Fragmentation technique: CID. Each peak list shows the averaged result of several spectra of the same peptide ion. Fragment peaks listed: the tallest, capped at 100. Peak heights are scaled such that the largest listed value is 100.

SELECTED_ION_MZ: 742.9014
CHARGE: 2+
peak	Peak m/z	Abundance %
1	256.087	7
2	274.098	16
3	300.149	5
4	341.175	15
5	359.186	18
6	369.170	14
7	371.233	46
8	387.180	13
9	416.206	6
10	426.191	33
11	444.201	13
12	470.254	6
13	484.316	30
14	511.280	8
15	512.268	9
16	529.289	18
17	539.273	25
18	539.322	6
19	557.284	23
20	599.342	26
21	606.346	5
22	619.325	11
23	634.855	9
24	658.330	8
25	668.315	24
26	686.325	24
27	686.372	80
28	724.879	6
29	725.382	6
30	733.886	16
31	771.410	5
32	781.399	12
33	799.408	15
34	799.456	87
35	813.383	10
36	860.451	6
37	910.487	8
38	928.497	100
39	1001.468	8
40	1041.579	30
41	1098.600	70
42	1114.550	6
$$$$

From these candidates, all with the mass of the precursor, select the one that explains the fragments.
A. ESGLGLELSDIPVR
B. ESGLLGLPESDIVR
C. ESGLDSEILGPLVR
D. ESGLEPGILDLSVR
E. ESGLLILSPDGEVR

A. Matching the b and y ions to the spectrum gives 18 for A, 7 for B, 7 for C, 5 for D and 5 for E.

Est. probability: 0.99
Fragment matches: 256.087 (b3-H2O), 274.098 (b3), 300.149 (internal GLE), 359.186 (a4), 369.170 (b4-H2O), 371.233 (y3), 387.180 (b4), 416.206 (a5), 426.191 (b5-H2O), 444.201 (b5), 484.316 (y4), 529.289 (a6), 539.273 (b6-H2O), 557.284 (b6), 599.342 (y5), 606.346 (y11++), 634.855 (y12++), 658.330 (a7), 668.315 (b7-H2O), 686.325 (b7), 686.372 (y6), 733.886 (p-H2O++), 771.410 (a8), 781.399 (b8-H2O), 799.408 (b8), 799.456 (y7), 910.487 (y8-H2O), 928.497 (y8), 1001.468 (b10), 1041.579 (y9), 1098.600 (y10), 1114.550 (b11)